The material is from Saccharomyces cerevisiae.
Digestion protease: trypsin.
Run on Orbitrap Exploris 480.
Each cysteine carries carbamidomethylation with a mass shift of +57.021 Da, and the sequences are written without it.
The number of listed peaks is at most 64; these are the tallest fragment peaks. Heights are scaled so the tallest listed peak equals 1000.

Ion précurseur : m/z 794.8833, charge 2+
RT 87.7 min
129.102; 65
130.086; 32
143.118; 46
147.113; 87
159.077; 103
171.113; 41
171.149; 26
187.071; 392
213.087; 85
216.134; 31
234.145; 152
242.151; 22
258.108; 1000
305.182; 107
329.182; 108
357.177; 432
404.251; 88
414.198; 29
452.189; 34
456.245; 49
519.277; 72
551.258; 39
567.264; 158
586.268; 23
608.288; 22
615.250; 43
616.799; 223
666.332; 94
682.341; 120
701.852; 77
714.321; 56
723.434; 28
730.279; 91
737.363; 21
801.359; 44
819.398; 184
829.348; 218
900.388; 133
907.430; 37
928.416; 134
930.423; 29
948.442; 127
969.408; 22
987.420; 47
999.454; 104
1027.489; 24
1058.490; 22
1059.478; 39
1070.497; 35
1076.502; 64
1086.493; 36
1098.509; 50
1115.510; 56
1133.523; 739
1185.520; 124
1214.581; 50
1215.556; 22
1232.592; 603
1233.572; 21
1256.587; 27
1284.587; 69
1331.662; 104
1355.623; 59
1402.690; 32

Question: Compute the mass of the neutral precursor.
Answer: The expression (m/z − 1.00728) × 2 evaluates to 1587.752 Da.

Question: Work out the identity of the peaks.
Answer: {"147.113": "y1 +K", "234.145": "y2 +S", "305.182": "y3 +A", "404.251": "y4 +V", "519.277": "y5 +D", "682.341": "y6 +Y", "819.398": "y7 +H", "948.442": "y8 +E", "1076.502": "y9 +Q", "1133.523": "y10 +G", "567.264": "y10++", "1232.592": "y11 +V", "616.799": "y11++", "1331.662": "y12 +V", "666.332": "y12++", "1402.690": "y13 +A", "701.852": "y13++", "187.071": "b2 +DA", "258.108": "b3 +A", "357.177": "b4 +V", "456.245": "b5 +V", "907.430": "b9", "1070.497": "b10 +Y", "1185.520": "b11 +D", "1284.587": "b12 +V", "1355.623": "b13 +A", "129.102": "y1-H2O", "130.086": "y1-NH3", "216.134": "y2-H2O", "930.423": "y8-H2O", "1058.490": "y9-H2O", "1059.478": "y9-NH3", "1115.510": "y10-H2O", "1214.581": "y11-H2O", "1215.556": "y11-NH3", "608.288": "y11-NH3++", "159.077": "a2", "329.182": "a4", "1256.587": "a12", "143.118": "internal AV-CO", "171.113": "internal AV", "242.151": "internal AAV", "414.198": "internal VGQE", "452.189": "internal GQEH"}

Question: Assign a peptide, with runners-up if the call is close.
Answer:
1. DAAVVGQEHYDVASK [0.99]